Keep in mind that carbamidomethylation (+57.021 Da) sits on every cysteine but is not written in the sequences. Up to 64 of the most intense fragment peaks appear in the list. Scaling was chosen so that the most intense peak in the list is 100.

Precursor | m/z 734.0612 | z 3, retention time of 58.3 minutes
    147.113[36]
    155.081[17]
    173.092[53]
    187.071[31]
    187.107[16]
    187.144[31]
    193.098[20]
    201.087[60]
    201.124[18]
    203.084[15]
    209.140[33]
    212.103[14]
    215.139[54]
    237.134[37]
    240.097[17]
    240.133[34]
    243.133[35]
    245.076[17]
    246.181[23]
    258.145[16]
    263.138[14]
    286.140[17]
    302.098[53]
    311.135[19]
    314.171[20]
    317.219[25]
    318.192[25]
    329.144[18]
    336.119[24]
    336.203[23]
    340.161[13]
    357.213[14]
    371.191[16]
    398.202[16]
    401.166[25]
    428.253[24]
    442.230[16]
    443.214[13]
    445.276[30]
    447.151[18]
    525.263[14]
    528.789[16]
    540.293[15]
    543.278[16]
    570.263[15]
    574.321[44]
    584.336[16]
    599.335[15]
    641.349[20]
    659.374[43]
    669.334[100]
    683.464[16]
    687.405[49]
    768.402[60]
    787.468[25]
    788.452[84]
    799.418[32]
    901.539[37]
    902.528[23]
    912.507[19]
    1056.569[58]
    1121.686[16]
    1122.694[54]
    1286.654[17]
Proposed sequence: AELEKLDLGGSGELTLEQAVK
How sure: confident
Next best: none found
Molecular formula: C95H162N24O35
Precursor mass error: -0.8 ppm
Neutral mass: 2199.162 Da
Order not fixed by the main ion series: A1-E2, K5-D7, G9-E13
Fragment annotation: 788.452 is y(7); 201.087 is b(2); 173.092 is a(2); 687.405 is y(6); 574.321 is y(5); 901.539 is y(8); 147.113 is y(1); 799.418 is b(7); 445.276 is y(4); 317.219 is y(3); 428.253 is y(4)-NH3; 246.181 is y(2); 314.171 is b(3); 311.135 is internal EQA-H2O; 912.507 is b(8); 329.144 is internal EQA; 286.140 is internal DLG; 442.230 is internal LEQA; 371.191 is internal LEQ; 357.213 is internal KLD; 443.214 is b(4)
Likely also present: HVVFGEVLEGYDVVEKIENVKTEPGDKPSQTVK (5+), giving 237.134 is b(2); 336.203 is b(3); 540.293 is b(5); 659.374 is y(6); 669.334 is b(6); 768.402 is b(7); 787.468 is y(7); 1056.569 is y(10); 1286.654 is y(12)

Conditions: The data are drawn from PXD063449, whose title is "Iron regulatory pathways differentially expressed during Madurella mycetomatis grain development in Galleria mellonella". Taxon: Madurella mycetomatis. Sample conditions: strain: MM55; material: mycelia; treatment: iron limitation; time: 7 days; medium: iron-deplete yeast nitrogen base with glucose and glutamine, pH 6.5; extract: SDS lysate, FASP tryptic digest. The digest was prepared with trypsin. These are HCD spectra acquired on Q Exactive.